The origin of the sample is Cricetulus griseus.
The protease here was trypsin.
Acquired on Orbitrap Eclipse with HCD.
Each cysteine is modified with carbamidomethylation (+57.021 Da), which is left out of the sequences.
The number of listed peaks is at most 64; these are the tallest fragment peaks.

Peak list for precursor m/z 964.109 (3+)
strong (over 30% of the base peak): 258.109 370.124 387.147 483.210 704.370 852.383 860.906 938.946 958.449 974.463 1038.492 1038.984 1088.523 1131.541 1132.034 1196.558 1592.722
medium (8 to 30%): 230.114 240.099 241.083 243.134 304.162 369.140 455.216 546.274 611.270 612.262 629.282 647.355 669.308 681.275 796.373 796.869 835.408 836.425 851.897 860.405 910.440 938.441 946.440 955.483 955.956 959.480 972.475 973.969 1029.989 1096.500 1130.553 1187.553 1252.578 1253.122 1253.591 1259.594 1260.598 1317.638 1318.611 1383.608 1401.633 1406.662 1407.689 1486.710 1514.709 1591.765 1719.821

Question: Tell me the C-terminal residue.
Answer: R (arginine).

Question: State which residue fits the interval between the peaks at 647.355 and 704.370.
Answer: Gap: 57.015 | Match: glycine (G) | Residue mass: 57.021

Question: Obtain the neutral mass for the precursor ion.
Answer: Computed: 2889.305 Da. Method: (m/z − 1.00728) × 3.

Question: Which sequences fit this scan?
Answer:
* QEELESVEAGVQGGAFEGTHMGPFVER (almost certain)

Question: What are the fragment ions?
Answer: 1132.034 (y_22++ isotope); 958.449 (parent-NH3+++); 938.946 (y_18++ isotope); 704.370 (y_6); 1131.541 (y_22++); 387.147 (b_3); 370.124 (b_3-NH3); 483.210 (b_4-NH3); 258.109 (b_2); 1038.492 (y_20++); 835.408 (y_7); 796.869 (y_15++ isotope); 938.441 (y_18++); 973.969 (y_19++); 1029.989 (y_20-NH3++); 972.475 (y_8); 1130.553 (y_10); 1591.765 (y_15); 241.083 (b_2-NH3); 851.897 (y_16-NH3++); 612.262 (b_5-NH3); 1719.821 (y_16); 1260.598 (y_11 isotope); 796.373 (y_15++); 1259.594 (y_11); 243.134 (int. EL); 230.114 (a_2); 1406.662 (y_12); 240.099 (b_2-H2O); 629.282 (b_5); 1187.553 (y_23-NH3++); 860.405 (y_16++); 647.355 (y_5); 611.270 (b_5-H2O); 304.162 (y_2); 369.140 (b_3-H2O)

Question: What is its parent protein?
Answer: EH domain-containing protein 2 isoform X2 (LOC100764187, A0A8C2QKU1), residues 399 to 425 (shared; other genes: 1).

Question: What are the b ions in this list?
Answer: b2, b3 and b5.

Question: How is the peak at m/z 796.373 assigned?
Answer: The peak at m/z 796.373 is the ion y_15++, which here means the last 15 residues (GGAFEGTHMGPFVER), charge 2+.

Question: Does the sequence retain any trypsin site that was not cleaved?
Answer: Missed sites: 0.